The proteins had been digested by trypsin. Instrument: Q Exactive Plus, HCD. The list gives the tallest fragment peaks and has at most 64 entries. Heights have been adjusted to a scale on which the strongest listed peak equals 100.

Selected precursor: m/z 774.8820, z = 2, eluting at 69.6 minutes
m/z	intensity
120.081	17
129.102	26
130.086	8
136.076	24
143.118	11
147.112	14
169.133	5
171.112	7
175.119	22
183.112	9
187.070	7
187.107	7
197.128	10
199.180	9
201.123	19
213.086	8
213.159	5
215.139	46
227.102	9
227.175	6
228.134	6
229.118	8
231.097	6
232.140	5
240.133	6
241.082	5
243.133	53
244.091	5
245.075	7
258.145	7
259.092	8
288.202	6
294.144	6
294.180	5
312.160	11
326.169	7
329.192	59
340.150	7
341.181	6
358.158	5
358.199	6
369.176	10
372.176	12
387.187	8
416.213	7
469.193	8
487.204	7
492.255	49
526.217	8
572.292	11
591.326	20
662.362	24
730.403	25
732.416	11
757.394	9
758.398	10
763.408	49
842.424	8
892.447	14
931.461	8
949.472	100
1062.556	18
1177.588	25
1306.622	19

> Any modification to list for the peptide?
No reportable modification.

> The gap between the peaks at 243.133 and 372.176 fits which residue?
The step is 129.043; glutamate (E) has residue mass 129.043 and matches it.

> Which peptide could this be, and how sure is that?
IEEDLGETAVYPGR, 0.99

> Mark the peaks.
immonium Y: 136.076
internal LG-CO: 143.118
internal LG: 171.112
y1: 175.119
internal GE: 187.070
internal DL-CO: 201.123
internal ET-H2O: 213.086
a2: 215.139
internal DL: 229.118
internal ET: 231.097
y2: 232.140
internal EE-H2O: 241.082
b2: 243.133
internal ED: 245.075
internal EE: 259.092
y3: 329.192
internal EDL-H2O: 340.150
internal EDL: 358.158
b3: 372.176
b4-H2O: 469.193
b4: 487.204
y4: 492.255
y5: 591.326
y6: 662.362
y7: 763.408
y8: 892.447
y9-H2O: 931.461
y9: 949.472
y10: 1062.556
y11: 1177.588
y12: 1306.622

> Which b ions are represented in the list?
b2, b3 and b4.

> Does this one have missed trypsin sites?
No site was missed.

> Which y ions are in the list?
y1, y2, y3, y4, y5, y6, y7, y8, y9, y10, y11 and y12.

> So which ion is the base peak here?
The ion y9 gives the peak at m/z 949.472; it corresponds to the last 9 residues (GETAVYPGR), charge 1+.